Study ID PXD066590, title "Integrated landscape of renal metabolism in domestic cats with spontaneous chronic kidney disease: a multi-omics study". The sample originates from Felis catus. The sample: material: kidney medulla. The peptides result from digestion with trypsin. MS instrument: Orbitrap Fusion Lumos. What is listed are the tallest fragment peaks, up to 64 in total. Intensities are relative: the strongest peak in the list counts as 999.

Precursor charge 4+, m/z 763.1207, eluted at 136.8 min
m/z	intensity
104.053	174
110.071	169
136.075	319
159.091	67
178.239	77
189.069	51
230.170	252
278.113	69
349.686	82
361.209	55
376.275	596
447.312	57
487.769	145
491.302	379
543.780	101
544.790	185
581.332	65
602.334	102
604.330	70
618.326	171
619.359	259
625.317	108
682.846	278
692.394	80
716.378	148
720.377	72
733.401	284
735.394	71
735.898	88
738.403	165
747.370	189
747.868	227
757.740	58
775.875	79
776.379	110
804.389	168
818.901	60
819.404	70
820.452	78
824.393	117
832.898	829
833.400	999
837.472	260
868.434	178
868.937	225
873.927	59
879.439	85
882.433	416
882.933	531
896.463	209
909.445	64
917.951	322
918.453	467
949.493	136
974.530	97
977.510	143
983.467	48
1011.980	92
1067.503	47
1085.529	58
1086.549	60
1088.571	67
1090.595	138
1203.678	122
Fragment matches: b13++ 13C at 833.40, b13++ at 832.90, y1 at 376.28, b14++ 13C at 882.93, b15++ 13C at 918.45, b14++ at 882.43, y2 at 491.30, b15++ at 917.95, imm. Y at 136.08, y4 at 733.40, b9++ at 682.85, b5 at 837.47, y3 at 619.36, whole tag at 230.17, b10++ 13C at 747.87, y5 at 896.46, b10++ at 747.37, b7++ at 544.79, imm. M at 104.05, b8++ at 618.33, imm. H at 110.07, b12++ at 804.39, b4 at 738.40, y4-NH3 at 716.38, b6++ at 487.77, b11++ 13C at 776.38, b3 at 625.32, y3-NH3 at 602.33, b6 at 974.53, b17++ at 1011.98, y5-NH3 at 879.44, b11++ at 775.88, int YN at 278.11, b7 at 1088.57, b15-NH3++ at 909.45, b14-NH3++ at 873.93, b1 at 361.21, int MG at 189.07, b16++ at 983.47, y7-NH3 at 1067.50
Candidate sequences: {"[+229.1629]-MTYLVHNFEEGGGVAMGMYNQDK[+229.1629]": "99%"}
Mods: a TMT 6/10/11-plex tag on the N-terminus and a TMT 6/10/11-plex tag on K23
Formula: C128[13C]8H207N31[15N]2O40S3
Mass error: -0.4 ppm
Explained intensity: 80%
Bonds covered: 21 of 22
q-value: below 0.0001
Protein match: Isocitrate dehydrogenase [NADP] (IDH1, A0ABI7YFB6)
Location: 165-187
Taxon: Felis catus
Residues whose order the peaks leave open: T2-Y3